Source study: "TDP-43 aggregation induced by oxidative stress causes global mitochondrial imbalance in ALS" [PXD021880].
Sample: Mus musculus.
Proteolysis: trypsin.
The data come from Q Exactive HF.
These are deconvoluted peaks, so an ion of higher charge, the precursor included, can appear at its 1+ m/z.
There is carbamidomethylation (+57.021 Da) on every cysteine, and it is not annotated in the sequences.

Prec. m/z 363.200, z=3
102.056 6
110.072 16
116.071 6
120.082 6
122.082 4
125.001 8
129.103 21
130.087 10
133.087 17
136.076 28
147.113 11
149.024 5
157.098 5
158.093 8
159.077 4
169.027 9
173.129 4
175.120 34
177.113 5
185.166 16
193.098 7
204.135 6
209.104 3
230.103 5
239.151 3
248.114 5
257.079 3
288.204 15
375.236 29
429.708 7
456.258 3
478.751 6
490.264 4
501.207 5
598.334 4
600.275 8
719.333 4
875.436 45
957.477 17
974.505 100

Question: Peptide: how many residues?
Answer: 9 residues in total.

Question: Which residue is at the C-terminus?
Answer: R = arginine.

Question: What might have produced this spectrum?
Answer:
  LVRDNDSLR (prob. 0.99)

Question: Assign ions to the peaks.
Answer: {"158.093": "y1-NH3", "175.120": "y1", "185.166": "a2", "288.204": "y2", "375.236": "y3", "429.708": "y7-NH3++", "478.751": "y8-H2O++", "490.264": "y4", "501.207": "internal RDND", "598.334": "b5", "719.333": "y6", "875.436": "y7", "957.477": "y8-NH3", "974.505": "y8"}

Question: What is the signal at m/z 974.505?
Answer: The signal at m/z 974.505 corresponds to y8, namely the last 8 residues (VRDNDSLR), charge 1+.

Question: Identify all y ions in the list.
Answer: y1, y2, y3, y4, y6, y7 and y8.

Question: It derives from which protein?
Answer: Coilin (Coil, Q5SU73), residues 74 to 82.

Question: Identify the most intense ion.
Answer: The annotation at m/z 974.505 is y8, which stands for the last 8 residues (VRDNDSLR), charge 1+.